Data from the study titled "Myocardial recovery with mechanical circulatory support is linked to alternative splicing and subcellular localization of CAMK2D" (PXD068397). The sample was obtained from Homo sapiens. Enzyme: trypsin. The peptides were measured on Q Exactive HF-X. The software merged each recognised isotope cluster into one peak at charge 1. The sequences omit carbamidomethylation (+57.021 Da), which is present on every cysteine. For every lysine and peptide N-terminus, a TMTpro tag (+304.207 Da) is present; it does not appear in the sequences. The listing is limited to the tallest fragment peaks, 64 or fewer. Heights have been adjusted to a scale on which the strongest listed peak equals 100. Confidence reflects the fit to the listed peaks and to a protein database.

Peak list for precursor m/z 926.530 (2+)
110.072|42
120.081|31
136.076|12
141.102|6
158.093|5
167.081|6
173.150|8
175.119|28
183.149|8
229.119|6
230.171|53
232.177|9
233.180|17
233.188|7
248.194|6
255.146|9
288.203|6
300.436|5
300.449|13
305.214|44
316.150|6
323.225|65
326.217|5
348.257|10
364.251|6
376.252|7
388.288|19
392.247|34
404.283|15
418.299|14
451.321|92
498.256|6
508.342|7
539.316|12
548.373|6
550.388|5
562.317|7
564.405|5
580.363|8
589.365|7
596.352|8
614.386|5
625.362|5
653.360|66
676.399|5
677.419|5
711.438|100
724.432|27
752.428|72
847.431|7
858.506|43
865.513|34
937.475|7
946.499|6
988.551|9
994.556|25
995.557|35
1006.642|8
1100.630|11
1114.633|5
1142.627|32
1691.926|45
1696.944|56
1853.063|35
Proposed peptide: SFNVIEFPYK, probability 99%
Mods: only the fixed ones
Calculated mass: 1851.0428 Da
Explained intensity: 47%
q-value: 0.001
Taxon: Homo sapiens
Measured neutral mass: 1851.045 Da
Fragment ions:
711.438  y3
451.321  y1
752.428  b4
653.360  b3
305.214  cleaved tag
858.506  y4
865.513  b5
392.247  b1
120.081  imm F
724.432  a4
994.556  b6
539.316  b2
136.076  imm Y
1100.630  y6
364.251  a1
614.386  y2
625.362  a3